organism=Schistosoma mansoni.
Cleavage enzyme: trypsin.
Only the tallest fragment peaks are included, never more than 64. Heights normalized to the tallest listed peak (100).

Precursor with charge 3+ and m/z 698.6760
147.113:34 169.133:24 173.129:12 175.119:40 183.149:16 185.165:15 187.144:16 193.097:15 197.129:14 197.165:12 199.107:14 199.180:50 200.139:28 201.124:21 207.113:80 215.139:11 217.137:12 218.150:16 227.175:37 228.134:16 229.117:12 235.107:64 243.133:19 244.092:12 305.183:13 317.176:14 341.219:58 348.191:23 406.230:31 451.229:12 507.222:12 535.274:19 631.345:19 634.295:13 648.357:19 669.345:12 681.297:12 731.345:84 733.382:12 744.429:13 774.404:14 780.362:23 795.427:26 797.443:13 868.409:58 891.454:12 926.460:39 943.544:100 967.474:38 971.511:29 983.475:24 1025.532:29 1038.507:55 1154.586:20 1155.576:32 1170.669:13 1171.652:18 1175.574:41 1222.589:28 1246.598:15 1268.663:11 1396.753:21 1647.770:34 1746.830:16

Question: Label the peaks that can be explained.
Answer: 175.119 [y1 +R], 634.295 [y5], 731.345 [y6 +P], 868.409 [y7 +H], 967.474 [y8 +V], 1038.507 [y9 +A], 1175.574 [y10 +H], 1246.598 [y11 +A], 1647.770 [y15], 1746.830 [y16 +V], 235.107 [b2 +SF], 348.191 [b3 +L], 207.113 [a2]

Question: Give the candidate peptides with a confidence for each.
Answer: {"SFLVSADQAHAVHPSWGER": "99%"}
Likely also present: KLEVMFIETSAK (2+), giving 147.113 [y1], 218.150 [y2], 305.183 [y3], 406.230 [y4], 535.274 [y5], 648.357 [y6], 795.427 [y7], 926.460 [y8], 1025.532 [y9]